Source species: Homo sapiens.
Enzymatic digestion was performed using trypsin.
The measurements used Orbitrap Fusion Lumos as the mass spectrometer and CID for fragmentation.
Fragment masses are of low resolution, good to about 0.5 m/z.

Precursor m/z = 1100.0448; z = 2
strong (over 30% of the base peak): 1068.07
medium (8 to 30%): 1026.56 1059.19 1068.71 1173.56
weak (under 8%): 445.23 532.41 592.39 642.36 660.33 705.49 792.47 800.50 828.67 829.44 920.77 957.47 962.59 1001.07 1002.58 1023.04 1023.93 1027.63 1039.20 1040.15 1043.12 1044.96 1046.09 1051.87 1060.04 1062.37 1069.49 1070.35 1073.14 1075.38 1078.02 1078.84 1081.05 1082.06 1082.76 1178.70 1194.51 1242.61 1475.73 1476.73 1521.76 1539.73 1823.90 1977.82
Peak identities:
1173.56 → b(9)
1026.56 → y(7)
660.33 → b(4)
1539.73 → y(12)
957.47 → b(7)
592.39 → y(3)
1027.63 → y(7)+i
792.47 → y(5)
1521.76 → y(12)-H2O
445.23 → b(2)
642.36 → b(4)-H2O
Putative peptide: (tmt)-QSSQPAETDSM(ox)SLSEK(tmt)
Posterior probability: 99%
Elemental formula: C84[13C]8H153N21[15N]2O36S
Monoisotopic mass: 2198.0778 Da
Mass error: -1.3 ppm
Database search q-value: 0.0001
Species: Homo sapiens